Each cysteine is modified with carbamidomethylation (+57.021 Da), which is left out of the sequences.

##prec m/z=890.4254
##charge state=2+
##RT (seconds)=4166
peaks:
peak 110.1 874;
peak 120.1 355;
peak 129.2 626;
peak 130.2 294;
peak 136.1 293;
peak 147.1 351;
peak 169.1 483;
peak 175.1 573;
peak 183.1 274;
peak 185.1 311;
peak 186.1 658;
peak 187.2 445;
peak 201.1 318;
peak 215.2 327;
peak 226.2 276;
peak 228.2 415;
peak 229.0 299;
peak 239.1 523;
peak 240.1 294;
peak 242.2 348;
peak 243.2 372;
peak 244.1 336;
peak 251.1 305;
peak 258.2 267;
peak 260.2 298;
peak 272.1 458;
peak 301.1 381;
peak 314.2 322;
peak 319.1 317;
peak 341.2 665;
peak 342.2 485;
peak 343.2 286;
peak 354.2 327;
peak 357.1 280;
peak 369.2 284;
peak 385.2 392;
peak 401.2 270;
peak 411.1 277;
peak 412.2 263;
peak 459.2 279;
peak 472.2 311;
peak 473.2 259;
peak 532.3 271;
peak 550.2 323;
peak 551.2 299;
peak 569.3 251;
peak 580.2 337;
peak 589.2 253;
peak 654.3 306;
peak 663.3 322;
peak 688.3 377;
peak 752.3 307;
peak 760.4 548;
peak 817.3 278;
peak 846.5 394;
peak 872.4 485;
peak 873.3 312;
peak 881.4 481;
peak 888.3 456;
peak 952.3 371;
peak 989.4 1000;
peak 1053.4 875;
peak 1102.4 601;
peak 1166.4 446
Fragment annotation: 175.1: y_1 +R, 272.1: y_2 +P, 385.2: y_3 +L, 532.3: y_4 +M[Oxidation], 589.2: y_5 +G, 752.3: y_6 +Y, 952.3: y_8 +AE, 1053.4: y_9 +T, 1166.4: y_10 +I, 186.1: b_2 +GQ, 243.2: b_3 +G, 169.1: b_2-NH3, 226.2: b_3-NH3, 411.1: b_5-NH3, 215.2: a_3, 136.1: immonium Y
Likeliest peptide: GQGQGWITAEYGM[Oxidation]LPR
Probability: 0.99
Mods: oxidation on M13
Monoisotopic mass: 1778.8410 Da
Cleavages seen: 11 of 15
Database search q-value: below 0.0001
Residues whose order the peaks leave open: G1-Q2, Q4-W6, A9-E10

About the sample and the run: The sample is from Salmonella phage SPN3US. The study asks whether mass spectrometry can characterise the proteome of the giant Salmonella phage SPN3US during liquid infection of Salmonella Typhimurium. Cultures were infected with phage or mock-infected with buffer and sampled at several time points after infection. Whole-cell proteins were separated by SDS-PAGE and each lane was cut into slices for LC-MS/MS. Conditions of this sample: material: cells; medium: M9CA medium with glucose. The digest was prepared with trypsin. Spectra were acquired on Orbitrap Fusion Lumos. MS2 resolution: low (0.5 m/z tolerance).